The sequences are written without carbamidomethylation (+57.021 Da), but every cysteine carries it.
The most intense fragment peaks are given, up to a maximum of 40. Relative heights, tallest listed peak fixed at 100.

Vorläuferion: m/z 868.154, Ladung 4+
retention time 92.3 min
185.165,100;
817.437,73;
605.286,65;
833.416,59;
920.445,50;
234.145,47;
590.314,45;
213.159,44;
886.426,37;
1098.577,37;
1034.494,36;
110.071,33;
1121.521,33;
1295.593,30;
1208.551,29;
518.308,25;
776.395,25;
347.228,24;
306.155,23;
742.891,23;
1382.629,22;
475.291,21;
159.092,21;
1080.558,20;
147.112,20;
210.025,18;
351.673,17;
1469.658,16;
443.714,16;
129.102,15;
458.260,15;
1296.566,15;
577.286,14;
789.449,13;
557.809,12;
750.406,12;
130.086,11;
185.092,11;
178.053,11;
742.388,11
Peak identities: 110.07 (imm. H) | 129.10 (y1-H2O) | 130.09 (y1-NH3) | 147.11 (y1) | 159.09 (imm. W) | 185.09 (internal-PS) | 185.17 (a2) | 213.16 (b2) | 234.15 (y2) | 306.16 (internal-PAH) | 347.23 (y3) | 458.26 (y4-NH3) | 475.29 (y4) | 518.31 (b5) | 590.31 (y5) | 605.29 (internal-PAHPMA) | 776.40 (y6) | 789.45 (a8) | 817.44 (b8) | 833.42 (y7) | 920.45 (y8) | 1034.49 (y9) | 1080.56 (b11-H2O) | 1098.58 (b11) | 1121.52 (y10) | 1208.55 (y11) | 1295.59 (y12) | 1382.63 (y13) | 1469.66 (y14)
Ranked matches:
1. LVPAHPMAPPSPSTTSSNNNSSSSSNSGWDQLSK	high, 99%
PTMs: none
Elemental formula: C144H225N43O55S
Intensity explained: 84%
Bonds covered: 18 of 33
Protein's organism: Homo sapiens

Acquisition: Organism(s): Homo sapiens. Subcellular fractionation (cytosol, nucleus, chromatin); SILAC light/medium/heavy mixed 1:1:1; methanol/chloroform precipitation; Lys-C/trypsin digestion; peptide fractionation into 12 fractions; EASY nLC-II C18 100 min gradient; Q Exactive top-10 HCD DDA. Fragmentation | HCD.